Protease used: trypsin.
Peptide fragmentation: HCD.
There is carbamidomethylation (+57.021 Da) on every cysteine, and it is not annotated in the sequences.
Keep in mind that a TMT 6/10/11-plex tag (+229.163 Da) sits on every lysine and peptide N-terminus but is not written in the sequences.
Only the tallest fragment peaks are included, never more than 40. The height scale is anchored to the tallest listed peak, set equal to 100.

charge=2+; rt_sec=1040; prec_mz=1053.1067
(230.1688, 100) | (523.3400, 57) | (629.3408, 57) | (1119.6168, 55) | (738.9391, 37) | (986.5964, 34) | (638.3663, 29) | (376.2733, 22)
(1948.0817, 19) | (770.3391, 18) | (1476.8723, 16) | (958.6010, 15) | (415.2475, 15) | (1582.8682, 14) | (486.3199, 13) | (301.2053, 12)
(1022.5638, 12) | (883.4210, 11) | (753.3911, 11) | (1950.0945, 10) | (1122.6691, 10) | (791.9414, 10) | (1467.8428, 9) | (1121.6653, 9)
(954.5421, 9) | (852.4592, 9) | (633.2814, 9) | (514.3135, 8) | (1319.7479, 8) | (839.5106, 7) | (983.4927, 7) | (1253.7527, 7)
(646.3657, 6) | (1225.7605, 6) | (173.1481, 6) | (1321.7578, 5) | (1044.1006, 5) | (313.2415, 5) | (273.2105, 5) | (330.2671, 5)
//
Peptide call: ANVDKPGLVDDFK, probability 99%
Modifications: only the fixed ones
Formula: C87[13C]12H160N19[15N]3O27
Monoisotopic mass: 2104.2137 Da
Mass error: -7.0 ppm
Intensity explained: 81%
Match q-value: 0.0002
Explained peaks:
m/z 230.17: cleaved tag
m/z 273.21: a1
m/z 301.21: b1
m/z 376.27: y1
m/z 415.25: b2
m/z 486.32: a3
m/z 514.31: b3
m/z 523.34: y2
m/z 629.34: b4
m/z 638.37: y3
m/z 738.94: y9 2+
m/z 753.39: y4
m/z 791.94: b11 2+
m/z 852.46: y5
m/z 958.60: a5
m/z 986.60: b5
m/z 1022.56: y7
m/z 1044.10: p-H2O 2+
m/z 1119.62: y8
m/z 1122.67: b7-H2O
m/z 1225.76: a8
m/z 1253.75: b8
m/z 1467.84: b10
m/z 1476.87: y9
m/z 1582.87: b11
Probable co-eluting peptide: CNEHLVPVLTYTAK (2+, m/z 1052.08): b3 633.28, b4 770.34, b5 883.42, y8 1121.67